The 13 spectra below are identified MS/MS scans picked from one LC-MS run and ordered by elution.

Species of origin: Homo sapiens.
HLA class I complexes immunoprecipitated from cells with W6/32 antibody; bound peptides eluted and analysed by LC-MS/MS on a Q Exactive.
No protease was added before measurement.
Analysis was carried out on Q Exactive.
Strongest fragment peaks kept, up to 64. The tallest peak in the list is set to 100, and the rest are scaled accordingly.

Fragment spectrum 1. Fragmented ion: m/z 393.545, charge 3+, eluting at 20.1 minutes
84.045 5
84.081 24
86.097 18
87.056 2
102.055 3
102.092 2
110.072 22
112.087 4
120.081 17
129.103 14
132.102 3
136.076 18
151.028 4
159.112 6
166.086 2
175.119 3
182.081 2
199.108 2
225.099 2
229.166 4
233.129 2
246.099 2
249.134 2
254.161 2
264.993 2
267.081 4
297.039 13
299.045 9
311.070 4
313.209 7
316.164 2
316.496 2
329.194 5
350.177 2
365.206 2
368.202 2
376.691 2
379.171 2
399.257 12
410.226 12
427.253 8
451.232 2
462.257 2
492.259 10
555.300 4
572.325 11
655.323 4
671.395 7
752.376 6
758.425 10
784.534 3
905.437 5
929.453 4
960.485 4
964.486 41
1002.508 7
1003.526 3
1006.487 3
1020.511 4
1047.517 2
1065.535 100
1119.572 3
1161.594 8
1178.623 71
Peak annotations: {"86.097": "L/I immonium", "87.056": "N immonium", "112.087": "R-NH3 immonium", "132.102": "y(1)", "136.076": "Y immonium", "313.209": "b(2)", "376.691": "y(6) 2+", "399.257": "a(3)", "410.226": "b(3)-NH3", "427.253": "b(3)", "492.259": "y(4)", "655.323": "y(5)", "752.376": "y(6)", "929.453": "b(7)-NH3", "1047.517": "b(8)", "1178.623": "p"}
Candidate peptides:
* RRNPYCRTL: firm, 99%
Mods: none
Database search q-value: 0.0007
Source protein: Transmembrane protein 33 (TMEM33, P57088)
Taxon: Homo sapiens
Precursor neutral mass: 1177.613 Da

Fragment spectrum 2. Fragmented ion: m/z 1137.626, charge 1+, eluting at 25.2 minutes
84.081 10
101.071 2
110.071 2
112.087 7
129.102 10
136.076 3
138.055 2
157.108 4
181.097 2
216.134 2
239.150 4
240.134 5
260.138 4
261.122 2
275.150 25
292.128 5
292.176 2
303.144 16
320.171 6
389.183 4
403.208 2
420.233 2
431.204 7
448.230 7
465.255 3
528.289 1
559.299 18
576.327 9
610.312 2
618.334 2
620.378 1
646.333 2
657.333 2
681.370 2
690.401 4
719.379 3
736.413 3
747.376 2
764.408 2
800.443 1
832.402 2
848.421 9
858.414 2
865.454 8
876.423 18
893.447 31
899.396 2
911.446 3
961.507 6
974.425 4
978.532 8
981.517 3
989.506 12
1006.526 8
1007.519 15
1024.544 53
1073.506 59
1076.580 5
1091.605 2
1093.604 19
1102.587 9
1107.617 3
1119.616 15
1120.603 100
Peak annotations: {"84.081": "K-NH3 immonium", "101.071": "Q immonium", "112.087": "R-NH3 immonium", "136.076": "Y immonium", "216.134": "internal KS", "292.128": "internal YQ", "292.176": "a(2)", "320.171": "b(2)", "420.233": "a(3)", "448.230": "b(3)", "559.299": "b(4)-NH3", "576.327": "b(4)", "646.333": "b(5)-NH3", "690.401": "y(6)", "736.413": "a(6)", "747.376": "b(6)-NH3", "764.408": "b(6)", "800.443": "y(7)-H2O", "865.454": "a(7)", "876.423": "b(7)-NH3", "893.447": "b(7)", "978.532": "a(8)", "981.517": "y(8)", "989.506": "b(8)-NH3", "1006.526": "b(8)", "1119.616": "p-H2O", "1120.603": "p-NH3"}
Candidate peptides:
* RYQKSTELL: firm, 99%
Mods: none
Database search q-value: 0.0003
Precursor neutral mass: 1136.619 Da

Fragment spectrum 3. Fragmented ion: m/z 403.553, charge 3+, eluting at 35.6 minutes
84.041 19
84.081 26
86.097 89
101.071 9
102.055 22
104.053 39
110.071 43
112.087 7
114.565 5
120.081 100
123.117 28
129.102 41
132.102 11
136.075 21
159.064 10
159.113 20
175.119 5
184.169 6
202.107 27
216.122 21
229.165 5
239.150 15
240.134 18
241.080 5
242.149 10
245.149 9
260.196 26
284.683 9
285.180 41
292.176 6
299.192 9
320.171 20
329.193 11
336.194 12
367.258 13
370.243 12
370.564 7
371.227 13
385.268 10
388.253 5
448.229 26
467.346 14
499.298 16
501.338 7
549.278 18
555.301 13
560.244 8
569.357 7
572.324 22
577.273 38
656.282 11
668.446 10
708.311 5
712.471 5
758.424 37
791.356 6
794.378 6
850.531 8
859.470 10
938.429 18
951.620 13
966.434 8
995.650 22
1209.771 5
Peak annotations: {"84.081": "K-NH3 immonium", "86.097": "L/I immonium", "101.071": "Q immonium", "102.055": "E immonium", "104.053": "M immonium", "112.087": "R-NH3 immonium", "132.102": "y(1)", "136.075": "Y immonium", "260.196": "y(2)", "292.176": "a(2)", "320.171": "b(2)", "370.243": "y(3)-H2O", "371.227": "y(3)-NH3", "388.253": "y(3)", "448.229": "b(3)", "501.338": "y(4)", "549.278": "a(4)", "560.244": "b(4)-NH3", "577.273": "b(4)", "708.311": "b(5)"}
Candidate peptides:
* RYQEMIQKL: firm, 99%
Mods: none
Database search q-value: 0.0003
Source protein: Sodium channel and clathrin linker 1 (SCLT1, Q96NL6)
Taxon: Homo sapiens
Precursor neutral mass: 1207.637 Da

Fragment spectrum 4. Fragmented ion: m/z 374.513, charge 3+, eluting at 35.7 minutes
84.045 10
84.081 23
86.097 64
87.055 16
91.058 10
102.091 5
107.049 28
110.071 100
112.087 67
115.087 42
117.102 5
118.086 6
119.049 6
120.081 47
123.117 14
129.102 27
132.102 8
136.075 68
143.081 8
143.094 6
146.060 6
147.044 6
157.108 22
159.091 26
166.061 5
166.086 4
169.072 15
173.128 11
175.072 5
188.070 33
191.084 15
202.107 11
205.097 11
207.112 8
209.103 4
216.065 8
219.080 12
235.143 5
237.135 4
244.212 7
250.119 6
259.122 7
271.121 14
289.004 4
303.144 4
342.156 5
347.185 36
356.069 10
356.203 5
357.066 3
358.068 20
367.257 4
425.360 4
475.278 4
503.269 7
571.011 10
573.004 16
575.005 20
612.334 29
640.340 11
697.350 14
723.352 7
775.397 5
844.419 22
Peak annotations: {"87.055": "a(1)", "110.071": "H immonium", "112.087": "R-NH3 immonium", "120.081": "F immonium", "136.075": "Y immonium", "159.091": "W immonium", "205.097": "y(1)", "250.119": "a(2)", "342.156": "y(2)", "356.203": "internal RAGA", "697.350": "y(6)", "844.419": "y(7)"}
Candidate peptides:
* NYFRAGAHW: good, 95%
Mods: none
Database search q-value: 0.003
Source protein: ATP-binding cassette sub-family C member 4 (ABCC4, O15439)
Taxon: Homo sapiens
Precursor neutral mass: 1120.517 Da

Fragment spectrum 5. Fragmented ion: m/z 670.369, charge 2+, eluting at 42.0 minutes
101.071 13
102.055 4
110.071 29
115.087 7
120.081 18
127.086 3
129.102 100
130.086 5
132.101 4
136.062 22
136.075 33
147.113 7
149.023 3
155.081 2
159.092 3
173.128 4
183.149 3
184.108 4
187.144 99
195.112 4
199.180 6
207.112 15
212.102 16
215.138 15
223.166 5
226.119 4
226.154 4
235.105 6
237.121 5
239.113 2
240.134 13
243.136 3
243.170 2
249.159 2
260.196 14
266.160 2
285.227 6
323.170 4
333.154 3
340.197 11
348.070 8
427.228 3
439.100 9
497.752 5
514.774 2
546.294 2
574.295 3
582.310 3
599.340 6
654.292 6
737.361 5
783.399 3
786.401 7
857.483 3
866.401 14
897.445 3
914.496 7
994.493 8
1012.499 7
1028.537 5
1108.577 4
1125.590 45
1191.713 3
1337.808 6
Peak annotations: {"102.055": "E immonium", "120.081": "F immonium", "132.101": "y(1)", "136.075": "Y immonium", "187.144": "a(2)", "215.138": "b(2)", "243.170": "y(2)-NH3", "260.196": "y(2)", "340.197": "internal PNK", "427.228": "internal PNKS", "514.774": "y(8) 2+", "574.295": "internal PNKSF", "737.361": "internal PNKSFY", "786.401": "y(6)", "914.496": "y(7)", "1028.537": "y(8)", "1125.590": "y(9)"}
Candidate peptides:
* TLPNKSFYEKL: firm, 99%
Mods: none
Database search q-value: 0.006
Source protein: Autophagy-related protein 2 homolog B (ATG2B, Q96BY7)
Taxon: Homo sapiens
Precursor neutral mass: 1338.723 Da

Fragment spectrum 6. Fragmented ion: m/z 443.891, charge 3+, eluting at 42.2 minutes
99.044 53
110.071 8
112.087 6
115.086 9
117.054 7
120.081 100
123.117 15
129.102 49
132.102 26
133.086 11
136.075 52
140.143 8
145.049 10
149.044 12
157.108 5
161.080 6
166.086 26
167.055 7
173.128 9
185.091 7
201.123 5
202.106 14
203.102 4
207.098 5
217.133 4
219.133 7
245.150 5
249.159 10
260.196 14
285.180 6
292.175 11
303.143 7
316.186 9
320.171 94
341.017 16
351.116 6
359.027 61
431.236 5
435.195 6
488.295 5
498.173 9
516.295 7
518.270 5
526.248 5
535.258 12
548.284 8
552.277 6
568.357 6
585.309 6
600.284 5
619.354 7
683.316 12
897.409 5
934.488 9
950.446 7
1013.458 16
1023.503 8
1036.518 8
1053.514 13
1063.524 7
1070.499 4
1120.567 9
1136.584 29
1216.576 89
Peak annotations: {"112.087": "R-NH3 immonium", "120.081": "F immonium", "136.075": "Y immonium", "166.086": "y(1)", "217.133": "b(3) 2+", "249.159": "a(2)", "435.195": "internal YRD", "535.258": "y(4)-NH3", "548.284": "b(4)", "552.277": "y(4)", "600.284": "y(9)-NH3 2+", "683.316": "y(5)", "897.409": "y(7)", "934.488": "b(7)", "1053.514": "y(8)", "1063.524": "b(8)", "1216.576": "y(9)"}
Candidate peptides:
* LYRDVMRETF: firm, 99%
Mods: none
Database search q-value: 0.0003
Precursor neutral mass: 1328.651 Da

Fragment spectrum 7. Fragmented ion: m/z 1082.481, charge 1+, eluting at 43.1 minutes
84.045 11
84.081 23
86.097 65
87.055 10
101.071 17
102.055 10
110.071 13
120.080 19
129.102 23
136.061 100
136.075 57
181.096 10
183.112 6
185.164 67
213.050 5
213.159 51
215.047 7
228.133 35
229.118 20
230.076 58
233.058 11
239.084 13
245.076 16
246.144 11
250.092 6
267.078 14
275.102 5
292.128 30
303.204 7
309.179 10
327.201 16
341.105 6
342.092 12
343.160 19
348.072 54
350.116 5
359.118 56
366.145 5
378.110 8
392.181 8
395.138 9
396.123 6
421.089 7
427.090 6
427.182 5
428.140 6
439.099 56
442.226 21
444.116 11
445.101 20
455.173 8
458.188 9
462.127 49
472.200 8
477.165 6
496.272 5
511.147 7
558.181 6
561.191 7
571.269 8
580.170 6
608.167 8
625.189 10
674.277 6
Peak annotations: {"84.045": "E-H2O immonium", "86.097": "L/I immonium", "87.055": "N immonium", "101.071": "Q immonium", "102.055": "E immonium", "136.075": "Y immonium", "185.164": "a(2)", "213.159": "b(2)", "228.133": "y(2)-H2O", "246.144": "y(2)", "327.201": "b(3)", "341.105": "internal NDE-H2O", "343.160": "internal IND", "359.118": "internal NDE", "378.110": "internal ECY-H2O", "395.138": "internal CYQ", "396.123": "internal ECY", "442.226": "b(4)", "462.127": "internal NDEC", "472.200": "internal INDE", "511.147": "internal DECY", "571.269": "b(5)", "674.277": "b(6)"}
Candidate peptides:
* VINDECYQV: firm, 99%
Mods: none
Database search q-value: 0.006
Source protein: Sister chromatid cohesion protein PDS5 homolog A (PDS5A, Q29RF7)
Taxon: Homo sapiens
Precursor neutral mass: 1081.474 Da

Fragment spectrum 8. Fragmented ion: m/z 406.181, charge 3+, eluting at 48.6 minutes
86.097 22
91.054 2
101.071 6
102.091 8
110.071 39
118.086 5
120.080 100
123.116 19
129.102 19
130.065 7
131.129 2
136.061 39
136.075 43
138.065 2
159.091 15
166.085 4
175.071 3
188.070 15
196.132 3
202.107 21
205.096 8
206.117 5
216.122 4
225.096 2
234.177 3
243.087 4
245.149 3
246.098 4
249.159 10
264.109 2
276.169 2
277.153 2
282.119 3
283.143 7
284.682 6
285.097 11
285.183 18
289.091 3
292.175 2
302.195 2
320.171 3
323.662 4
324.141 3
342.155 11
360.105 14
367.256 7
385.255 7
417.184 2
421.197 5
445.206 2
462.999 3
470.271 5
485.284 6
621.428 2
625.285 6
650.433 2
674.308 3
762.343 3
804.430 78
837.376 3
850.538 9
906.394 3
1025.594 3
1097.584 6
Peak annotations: {"110.071": "H immonium", "120.080": "F immonium", "136.075": "Y immonium", "159.091": "W immonium", "205.096": "y(1)", "264.109": "internal GSH-H2O", "282.119": "internal GSH", "283.143": "a(2)", "324.141": "y(2)-H2O", "342.155": "y(2)", "421.197": "internal HPW", "625.285": "y(4)", "762.343": "y(5)", "906.394": "y(7)"}
Candidate peptides:
* FYGSHPWHW: firm, 99%
Mods: none
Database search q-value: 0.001
Source protein: GPI alpha-1,2-mannosyltransferase 3 (PIGB, Q92521)
Taxon: Homo sapiens
Precursor neutral mass: 1215.521 Da

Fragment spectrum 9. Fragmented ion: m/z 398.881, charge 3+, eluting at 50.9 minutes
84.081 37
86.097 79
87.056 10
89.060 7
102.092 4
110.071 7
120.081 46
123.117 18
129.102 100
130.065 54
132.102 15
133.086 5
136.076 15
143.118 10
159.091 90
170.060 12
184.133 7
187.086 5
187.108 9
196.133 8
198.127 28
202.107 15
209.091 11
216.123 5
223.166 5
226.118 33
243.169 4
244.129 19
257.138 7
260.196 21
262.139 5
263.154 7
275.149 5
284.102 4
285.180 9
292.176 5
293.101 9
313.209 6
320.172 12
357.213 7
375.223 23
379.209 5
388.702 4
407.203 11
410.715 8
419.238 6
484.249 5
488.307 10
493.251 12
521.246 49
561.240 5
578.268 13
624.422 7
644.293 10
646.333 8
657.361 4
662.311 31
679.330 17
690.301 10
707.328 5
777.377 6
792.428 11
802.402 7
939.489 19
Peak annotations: {"84.081": "K-NH3 immonium", "86.097": "L/I immonium", "87.056": "N immonium", "132.102": "y(1)", "136.076": "Y immonium", "159.091": "W immonium", "243.169": "y(2)-NH3", "260.196": "y(2)", "292.176": "a(2)", "320.172": "b(2)", "357.213": "y(3)-H2O", "375.223": "y(3)", "379.209": "a(3)", "407.203": "b(3)", "488.307": "y(4)", "493.251": "a(4)", "521.246": "b(4)", "657.361": "y(5)-NH3", "679.330": "a(5)", "690.301": "b(5)-NH3", "707.328": "b(5)", "802.402": "b(6)-H2O"}
Candidate peptides:
* RYSNWLDKL: firm, 99%
Mods: none
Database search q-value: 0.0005
Source protein: ATP-dependent translocase ABCB1 (ABCB1, P08183)
Taxon: Homo sapiens
Precursor neutral mass: 1193.621 Da

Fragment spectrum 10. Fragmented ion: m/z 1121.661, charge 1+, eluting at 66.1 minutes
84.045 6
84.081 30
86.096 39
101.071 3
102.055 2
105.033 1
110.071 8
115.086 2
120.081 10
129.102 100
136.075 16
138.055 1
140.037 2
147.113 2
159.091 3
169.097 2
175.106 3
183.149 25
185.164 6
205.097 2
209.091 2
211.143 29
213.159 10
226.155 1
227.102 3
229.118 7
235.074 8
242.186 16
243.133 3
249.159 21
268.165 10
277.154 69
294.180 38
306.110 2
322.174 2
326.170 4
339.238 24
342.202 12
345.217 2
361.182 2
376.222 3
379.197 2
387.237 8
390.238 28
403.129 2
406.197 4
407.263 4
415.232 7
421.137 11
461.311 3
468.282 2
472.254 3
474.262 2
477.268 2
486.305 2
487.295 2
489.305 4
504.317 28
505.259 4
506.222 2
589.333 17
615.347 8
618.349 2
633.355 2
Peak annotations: {"84.045": "E-H2O immonium", "84.081": "K-NH3 immonium", "86.096": "L/I immonium", "102.055": "E immonium", "120.081": "F immonium", "136.075": "Y immonium", "249.159": "a(2)", "277.154": "b(2)", "294.180": "y(2)", "326.170": "internal VEP", "339.238": "internal PLK", "342.202": "internal IVE", "376.222": "internal YIV", "390.238": "b(3)", "407.263": "y(3)", "461.311": "a(4)", "468.282": "internal EPLK", "486.305": "y(4)-H2O", "487.295": "y(4)-NH3", "489.305": "b(4)", "504.317": "y(4)", "615.347": "y(5)-H2O", "618.349": "b(5)", "633.355": "y(5)"}
Candidate peptides:
* LYIVEPLKF: firm, 99%
Mods: none
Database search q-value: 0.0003
Source protein: SUN domain-containing ossification factor (SUCO, Q9UBS9)
Taxon: Homo sapiens
Precursor neutral mass: 1120.654 Da

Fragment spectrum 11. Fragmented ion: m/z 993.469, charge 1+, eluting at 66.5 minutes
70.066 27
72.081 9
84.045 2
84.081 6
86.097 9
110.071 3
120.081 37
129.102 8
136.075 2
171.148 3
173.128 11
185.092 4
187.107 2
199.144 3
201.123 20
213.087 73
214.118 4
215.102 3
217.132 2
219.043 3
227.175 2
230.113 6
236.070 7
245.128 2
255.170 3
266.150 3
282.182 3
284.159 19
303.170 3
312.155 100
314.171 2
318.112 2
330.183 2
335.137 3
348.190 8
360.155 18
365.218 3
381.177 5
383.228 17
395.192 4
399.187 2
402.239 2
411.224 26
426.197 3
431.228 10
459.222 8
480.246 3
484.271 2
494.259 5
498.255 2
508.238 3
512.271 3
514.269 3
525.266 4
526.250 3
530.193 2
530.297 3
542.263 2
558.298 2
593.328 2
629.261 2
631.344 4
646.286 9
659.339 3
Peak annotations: {"70.066": "P immonium", "72.081": "V immonium", "86.097": "L/I immonium", "120.081": "F immonium", "173.128": "a(2)", "201.123": "b(2)", "236.070": "y(2)", "312.155": "internal PDV", "314.171": "internal DVV", "335.137": "y(3)", "348.190": "b(3)", "360.155": "internal FPD", "411.224": "internal PDVV", "459.222": "internal FPDV", "525.266": "internal PDVVN", "542.263": "b(5)-H2O", "629.261": "y(6)-NH3", "631.344": "a(6)", "646.286": "y(6)", "659.339": "b(6)"}
Candidate peptides:
* SLFPDVVNC: firm, 99%
Mods: none
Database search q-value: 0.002
Source protein: AP-2 complex subunit beta (AP2B1, P63010)
Taxon: Homo sapiens
Precursor neutral mass: 992.462 Da

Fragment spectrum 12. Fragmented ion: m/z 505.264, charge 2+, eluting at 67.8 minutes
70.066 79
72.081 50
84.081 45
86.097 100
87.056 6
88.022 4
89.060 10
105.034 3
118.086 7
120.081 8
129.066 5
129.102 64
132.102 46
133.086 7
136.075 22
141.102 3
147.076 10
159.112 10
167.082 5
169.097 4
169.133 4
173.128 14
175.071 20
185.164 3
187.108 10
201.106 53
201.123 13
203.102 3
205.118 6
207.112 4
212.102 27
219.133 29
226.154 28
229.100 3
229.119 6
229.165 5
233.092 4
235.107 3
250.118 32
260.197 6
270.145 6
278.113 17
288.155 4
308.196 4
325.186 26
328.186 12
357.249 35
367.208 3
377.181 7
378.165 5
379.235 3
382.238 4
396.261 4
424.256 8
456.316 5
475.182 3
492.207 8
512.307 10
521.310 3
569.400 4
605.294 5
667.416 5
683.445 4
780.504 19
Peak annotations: {"72.081": "V immonium", "86.097": "L/I immonium", "87.056": "a(1)", "132.102": "y(1)", "136.075": "Y immonium", "201.123": "y(2)-H2O", "219.133": "y(2)", "250.118": "a(2)", "278.113": "b(2)", "288.155": "y(3)-H2O", "328.186": "internal VDL", "377.181": "b(3)", "378.165": "internal YVD", "475.182": "b(4)-NH3", "492.207": "b(4)", "605.294": "b(5)"}
Candidate peptides:
* NYVDLVSSL: firm, 99%
Mods: none
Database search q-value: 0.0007
Source protein: Enoyl-CoA delta isomerase 2 (ECI2, O75521)
Taxon: Homo sapiens
Precursor neutral mass: 1008.513 Da

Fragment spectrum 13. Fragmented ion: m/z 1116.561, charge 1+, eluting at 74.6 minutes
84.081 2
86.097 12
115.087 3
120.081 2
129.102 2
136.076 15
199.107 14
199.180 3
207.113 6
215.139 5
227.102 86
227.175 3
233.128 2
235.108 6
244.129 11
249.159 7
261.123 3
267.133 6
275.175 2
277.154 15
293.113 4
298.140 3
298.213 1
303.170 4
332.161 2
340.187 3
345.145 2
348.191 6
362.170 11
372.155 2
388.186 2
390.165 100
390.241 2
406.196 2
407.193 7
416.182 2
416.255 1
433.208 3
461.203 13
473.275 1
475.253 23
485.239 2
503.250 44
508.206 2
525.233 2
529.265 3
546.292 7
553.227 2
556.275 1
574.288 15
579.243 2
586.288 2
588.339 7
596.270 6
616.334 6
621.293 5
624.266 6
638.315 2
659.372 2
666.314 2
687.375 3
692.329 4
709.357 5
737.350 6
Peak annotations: {"86.097": "L/I immonium", "120.081": "F immonium", "136.076": "Y immonium", "207.113": "a(2)", "235.108": "b(2)", "267.133": "y(2)", "332.161": "b(3)", "433.208": "a(4)", "461.203": "b(4)", "596.270": "a(5)", "624.266": "b(5)", "709.357": "a(6)", "737.350": "b(6)"}
Candidate peptides:
* AYPEYLITF: good, 90%
Mods: none
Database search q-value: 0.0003
Precursor neutral mass: 1115.554 Da